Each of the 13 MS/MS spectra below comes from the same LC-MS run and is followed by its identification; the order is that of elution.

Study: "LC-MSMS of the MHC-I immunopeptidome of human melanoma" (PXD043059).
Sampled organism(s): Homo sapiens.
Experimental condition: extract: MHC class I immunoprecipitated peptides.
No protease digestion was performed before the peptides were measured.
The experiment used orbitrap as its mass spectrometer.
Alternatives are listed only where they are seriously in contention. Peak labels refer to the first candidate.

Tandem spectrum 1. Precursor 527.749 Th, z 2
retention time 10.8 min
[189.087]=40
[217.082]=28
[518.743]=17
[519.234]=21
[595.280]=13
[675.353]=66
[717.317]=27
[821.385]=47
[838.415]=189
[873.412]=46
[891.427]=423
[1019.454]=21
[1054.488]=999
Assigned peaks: 595.280 y4, 838.415 y6, 217.082 b2, 717.317 b6, 873.412 b7, 821.385 y6-NH3, 189.087 a2, 518.743 prec-H2O++, 519.234 prec-NH3++, 1054.488 prec
Proposed peptide: SESRQERY (prob. 99%)

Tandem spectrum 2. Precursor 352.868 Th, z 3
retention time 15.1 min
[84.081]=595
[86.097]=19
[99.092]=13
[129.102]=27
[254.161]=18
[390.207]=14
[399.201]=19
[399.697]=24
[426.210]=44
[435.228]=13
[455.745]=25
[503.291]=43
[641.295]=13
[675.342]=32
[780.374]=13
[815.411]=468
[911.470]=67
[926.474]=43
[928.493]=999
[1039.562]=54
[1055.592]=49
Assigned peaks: 503.291 y4, 675.342 y6, 928.493 y8, 911.470 y8-NH3, 455.745 y8-H2O++, 254.161 internal PR, 426.210 internal PRGD, 84.081 Imm-K-NH3, 86.097 Imm-L/I
Proposed peptide: KPRGDSQRL (prob. 90%)

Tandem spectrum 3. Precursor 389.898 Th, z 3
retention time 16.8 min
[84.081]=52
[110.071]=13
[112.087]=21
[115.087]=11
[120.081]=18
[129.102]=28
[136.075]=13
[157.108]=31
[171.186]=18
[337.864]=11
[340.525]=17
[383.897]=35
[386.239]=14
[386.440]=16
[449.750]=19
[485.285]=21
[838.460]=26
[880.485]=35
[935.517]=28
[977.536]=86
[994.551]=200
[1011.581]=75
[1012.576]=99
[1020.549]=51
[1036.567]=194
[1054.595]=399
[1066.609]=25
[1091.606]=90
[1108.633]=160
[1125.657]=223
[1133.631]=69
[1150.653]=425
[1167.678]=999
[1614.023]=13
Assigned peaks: 1011.581 y9, 337.864 y9+++, 880.485 b8, 1036.567 b9, 994.551 y9-NH3, 383.897 prec-H2O+++, 1167.678 prec, 112.087 Imm-R-NH3
Proposed peptide: RPGGRERARL (prob. 90%)

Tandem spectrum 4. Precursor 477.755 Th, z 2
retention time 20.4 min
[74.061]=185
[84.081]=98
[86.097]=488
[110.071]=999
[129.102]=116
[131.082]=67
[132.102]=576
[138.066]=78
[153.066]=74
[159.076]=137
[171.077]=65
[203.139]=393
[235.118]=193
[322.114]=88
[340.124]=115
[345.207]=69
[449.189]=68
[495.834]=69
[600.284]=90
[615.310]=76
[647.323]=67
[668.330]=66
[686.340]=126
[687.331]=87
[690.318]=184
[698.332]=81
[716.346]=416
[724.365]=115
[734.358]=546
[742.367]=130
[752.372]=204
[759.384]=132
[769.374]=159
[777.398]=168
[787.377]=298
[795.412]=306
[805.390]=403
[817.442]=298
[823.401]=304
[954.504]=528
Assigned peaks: 132.102 y1, 203.139 y2, 817.442 y9, 235.118 b2, 752.372 b8, 823.401 b9, 345.207 b3-H2O, 647.323 b7-H2O, 734.358 b8-H2O, 805.390 b9-H2O, 795.412 a9, 954.504 prec, 131.082 internal SA-CO, 159.076 internal SA, 74.061 Imm-T, 84.081 Imm-K-NH3, 86.097 Imm-L/I, 110.071 Imm-H
Proposed peptide: HPKGGSTSAL (prob. 90%)

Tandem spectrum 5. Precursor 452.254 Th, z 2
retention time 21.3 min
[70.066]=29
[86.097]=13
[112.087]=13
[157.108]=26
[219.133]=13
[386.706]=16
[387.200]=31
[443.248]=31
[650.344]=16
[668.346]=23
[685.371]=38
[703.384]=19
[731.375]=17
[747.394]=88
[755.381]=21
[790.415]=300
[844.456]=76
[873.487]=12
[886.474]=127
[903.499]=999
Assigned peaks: 219.133 y2, 650.344 y6, 747.394 y7, 685.371 b6, 386.706 b7++, 668.346 b6-NH3, 755.381 b7-NH3, 443.248 prec-H2O++, 903.499 prec, 70.066 Imm-P, 86.097 Imm-L/I, 112.087 Imm-R-NH3
Proposed peptide: RPSTSRSL (prob. 99%)

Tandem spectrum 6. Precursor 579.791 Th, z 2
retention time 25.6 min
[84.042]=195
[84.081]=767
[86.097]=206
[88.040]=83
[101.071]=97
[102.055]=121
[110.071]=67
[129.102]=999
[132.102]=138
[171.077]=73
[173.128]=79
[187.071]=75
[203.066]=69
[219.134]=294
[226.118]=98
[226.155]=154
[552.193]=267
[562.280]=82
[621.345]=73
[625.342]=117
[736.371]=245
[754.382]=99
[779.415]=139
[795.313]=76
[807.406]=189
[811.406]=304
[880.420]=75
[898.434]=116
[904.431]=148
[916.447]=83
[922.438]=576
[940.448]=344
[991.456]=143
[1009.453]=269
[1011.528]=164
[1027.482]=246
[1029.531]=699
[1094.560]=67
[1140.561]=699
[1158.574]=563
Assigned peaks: 132.102 y1, 219.134 y2, 1029.531 y9, 754.382 b6, 940.448 b8, 1027.482 b9, 1011.528 y9-H2O, 621.345 b5-H2O, 736.371 b6-H2O, 807.406 b7-H2O, 922.438 b8-H2O, 102.055 a1, 1158.574 prec, 625.342 internal PRKQD, 84.081 Imm-K-NH3, 86.097 Imm-L/I, 88.040 Imm-D, 101.071 Imm-Q
Proposed peptide: EPRKQDADSL (prob. 90%)

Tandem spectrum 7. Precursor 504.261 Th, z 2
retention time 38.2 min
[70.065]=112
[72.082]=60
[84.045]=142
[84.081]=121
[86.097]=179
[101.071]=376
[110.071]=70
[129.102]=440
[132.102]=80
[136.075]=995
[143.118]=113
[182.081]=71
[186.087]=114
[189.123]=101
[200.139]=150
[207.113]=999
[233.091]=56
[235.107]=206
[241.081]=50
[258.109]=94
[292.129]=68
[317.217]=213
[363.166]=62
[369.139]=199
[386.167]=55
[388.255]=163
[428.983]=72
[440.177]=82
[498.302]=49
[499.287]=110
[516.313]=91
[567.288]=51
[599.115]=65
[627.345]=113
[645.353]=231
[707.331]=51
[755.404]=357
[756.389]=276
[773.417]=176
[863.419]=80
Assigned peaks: 132.102 y1, 189.123 y2, 317.217 y3, 388.255 y4, 516.313 y5, 645.353 y6, 773.417 y7, 235.107 b2, 363.166 b3, 499.287 y5-NH3, 627.345 y6-H2O, 755.404 y7-H2O, 756.389 y7-NH3, 207.113 a2, 200.139 internal AK, 258.109 internal QE, 292.129 internal YQ, 386.167 internal QEQ, 84.045 Imm-E-H2O, 84.081 Imm-K-NH3, 86.097 Imm-L/I, 101.071 Imm-Q, 136.075 Imm-Y
Proposed peptide: AYQEQAKGL (prob. 99%)

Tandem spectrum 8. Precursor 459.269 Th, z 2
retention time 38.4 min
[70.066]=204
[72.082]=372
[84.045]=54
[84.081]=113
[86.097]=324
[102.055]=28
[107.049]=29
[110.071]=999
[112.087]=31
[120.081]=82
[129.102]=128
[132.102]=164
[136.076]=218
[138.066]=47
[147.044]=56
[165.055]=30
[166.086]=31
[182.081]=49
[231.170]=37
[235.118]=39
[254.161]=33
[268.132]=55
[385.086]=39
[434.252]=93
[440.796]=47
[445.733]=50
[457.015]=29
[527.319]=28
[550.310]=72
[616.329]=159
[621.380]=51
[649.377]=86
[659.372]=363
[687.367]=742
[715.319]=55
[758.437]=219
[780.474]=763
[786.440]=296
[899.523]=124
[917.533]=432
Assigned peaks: 132.102 y1, 231.170 y2, 527.319 y5, 780.474 y7, 235.118 b2, 616.329 b5, 687.367 b6, 786.440 b7, 659.372 a6, 758.437 a7, 917.533 prec, 254.161 internal PR, 550.310 internal PRPQA, 649.377 internal PRPQAV, 70.066 Imm-P, 72.082 Imm-V, 84.045 Imm-Q-NH3, 86.097 Imm-L/I, 110.071 Imm-H, 112.087 Imm-R-NH3
Proposed peptide: HPRPQAVL (prob. 99%)

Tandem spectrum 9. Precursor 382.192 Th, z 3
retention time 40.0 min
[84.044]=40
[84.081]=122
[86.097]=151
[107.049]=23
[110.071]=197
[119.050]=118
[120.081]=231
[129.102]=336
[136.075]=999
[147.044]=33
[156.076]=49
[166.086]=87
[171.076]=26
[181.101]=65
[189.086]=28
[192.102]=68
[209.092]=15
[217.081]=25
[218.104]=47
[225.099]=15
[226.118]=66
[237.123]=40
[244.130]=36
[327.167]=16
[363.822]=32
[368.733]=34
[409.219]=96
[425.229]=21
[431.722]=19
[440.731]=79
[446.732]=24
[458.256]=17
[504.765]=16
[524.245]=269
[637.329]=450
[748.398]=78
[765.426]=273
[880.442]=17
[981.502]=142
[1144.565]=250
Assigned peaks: 409.219 y3, 524.245 y4, 637.329 y5, 765.426 y6, 880.442 y7, 440.731 y7++, 981.502 y8, 446.732 b7++, 748.398 y6-NH3, 431.722 y7-H2O++, 237.123 a2, 1144.565 prec, 189.086 internal TD-CO, 217.081 internal TD, 244.130 internal DK, 84.081 Imm-K-NH3, 86.097 Imm-L/I, 136.075 Imm-Y
Proposed peptide: YTDKIDRYA (prob. 99%)

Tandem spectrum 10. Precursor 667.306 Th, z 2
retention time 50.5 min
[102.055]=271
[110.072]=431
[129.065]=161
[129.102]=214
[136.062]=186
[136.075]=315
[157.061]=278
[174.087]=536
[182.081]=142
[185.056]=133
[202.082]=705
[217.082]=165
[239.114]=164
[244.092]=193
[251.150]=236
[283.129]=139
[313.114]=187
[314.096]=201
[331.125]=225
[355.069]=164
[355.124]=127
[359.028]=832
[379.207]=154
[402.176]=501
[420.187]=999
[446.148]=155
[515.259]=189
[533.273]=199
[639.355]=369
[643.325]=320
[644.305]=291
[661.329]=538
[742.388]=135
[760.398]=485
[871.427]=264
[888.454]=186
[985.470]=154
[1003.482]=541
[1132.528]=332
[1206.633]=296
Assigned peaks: 182.081 y1, 283.129 y2, 420.187 y3, 533.273 y4, 661.329 y5, 760.398 y6, 888.454 y7, 1003.482 y8, 1132.528 y9, 202.082 b2, 331.125 b3, 446.148 b4, 402.176 y3-H2O, 515.259 y4-H2O, 643.325 y5-H2O, 644.305 y5-NH3, 742.388 y6-H2O, 871.427 y7-NH3, 985.470 y8-H2O, 185.056 b2-NH3, 313.114 b3-H2O, 314.096 b3-NH3, 174.087 a2, 217.082 internal SE, 239.114 internal HT, 244.092 internal DQ, 251.150 internal IH, 379.207 internal QIH, 102.055 Imm-E, 110.072 Imm-H, 136.075 Imm-Y
Proposed peptide: NSEDQVQIHTY (prob. 99%)

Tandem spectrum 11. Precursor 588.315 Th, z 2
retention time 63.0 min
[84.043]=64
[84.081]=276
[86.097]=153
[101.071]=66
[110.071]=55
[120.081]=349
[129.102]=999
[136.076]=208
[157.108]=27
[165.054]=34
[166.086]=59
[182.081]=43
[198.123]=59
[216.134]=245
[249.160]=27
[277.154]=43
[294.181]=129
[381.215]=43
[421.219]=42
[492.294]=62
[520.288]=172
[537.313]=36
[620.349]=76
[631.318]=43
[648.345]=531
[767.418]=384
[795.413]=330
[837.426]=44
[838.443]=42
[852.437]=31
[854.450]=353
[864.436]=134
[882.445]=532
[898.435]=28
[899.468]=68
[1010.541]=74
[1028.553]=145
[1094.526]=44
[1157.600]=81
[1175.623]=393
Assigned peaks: 166.086 y1, 294.181 y2, 381.215 y3, 421.219 b3, 520.288 b4, 648.345 b5, 795.413 b6, 882.445 b7, 1010.541 b8, 277.154 y2-NH3, 838.443 y7-H2O, 631.318 b5-NH3, 864.436 b7-H2O, 492.294 a4, 620.349 a5, 767.418 a6, 854.450 a7, 1175.623 prec, 198.123 internal SK-H2O, 216.134 internal SK, 84.043 Imm-Q-NH3, 84.081 Imm-K-NH3, 101.071 Imm-Q, 120.081 Imm-F, 136.076 Imm-Y
Proposed peptide: RYTVQFSKF (prob. 99%)

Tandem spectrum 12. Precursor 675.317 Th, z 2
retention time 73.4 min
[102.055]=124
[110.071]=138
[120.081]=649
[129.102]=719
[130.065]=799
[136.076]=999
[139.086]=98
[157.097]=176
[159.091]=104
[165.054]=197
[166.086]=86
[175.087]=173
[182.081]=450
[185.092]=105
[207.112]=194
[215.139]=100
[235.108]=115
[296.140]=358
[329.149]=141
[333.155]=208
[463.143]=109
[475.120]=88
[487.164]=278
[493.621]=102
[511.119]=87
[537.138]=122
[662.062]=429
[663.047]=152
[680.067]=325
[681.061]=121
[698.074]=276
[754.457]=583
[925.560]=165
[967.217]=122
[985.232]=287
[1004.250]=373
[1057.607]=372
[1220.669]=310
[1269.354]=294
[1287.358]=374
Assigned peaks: 182.081 y1, 329.149 y2, 185.092 b2, 157.097 a2, 102.055 Imm-E, 120.081 Imm-F, 136.076 Imm-Y
Proposed peptide: PSESEKLYSFY (prob. 90%)

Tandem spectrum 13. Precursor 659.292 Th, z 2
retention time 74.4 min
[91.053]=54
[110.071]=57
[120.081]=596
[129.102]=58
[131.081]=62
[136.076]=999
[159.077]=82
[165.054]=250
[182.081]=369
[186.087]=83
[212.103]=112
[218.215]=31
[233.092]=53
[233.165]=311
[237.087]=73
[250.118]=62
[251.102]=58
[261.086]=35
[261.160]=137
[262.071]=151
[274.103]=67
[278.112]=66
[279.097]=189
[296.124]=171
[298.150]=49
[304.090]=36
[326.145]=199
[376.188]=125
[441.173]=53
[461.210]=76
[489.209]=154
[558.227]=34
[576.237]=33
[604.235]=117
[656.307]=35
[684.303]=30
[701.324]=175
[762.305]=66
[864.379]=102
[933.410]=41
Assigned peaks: 182.081 y1, 296.124 y2, 261.160 b2, 376.188 b3, 701.324 b6, 278.112 y2-H2O, 279.097 y2-NH3, 684.303 b6-NH3, 933.410 b8-H2O, 233.165 a2, 131.081 internal SA-CO, 159.077 internal SA, 186.087 internal AN, 212.103 internal PN, 233.092 internal YS-H2O, 251.102 internal YS, 326.145 internal PNN, 441.173 internal DPNN, 489.209 internal PNNY, 576.237 internal PNNYS, 120.081 Imm-F, 136.076 Imm-Y
Proposed peptide: FLDPNNYSANY (prob. 99%)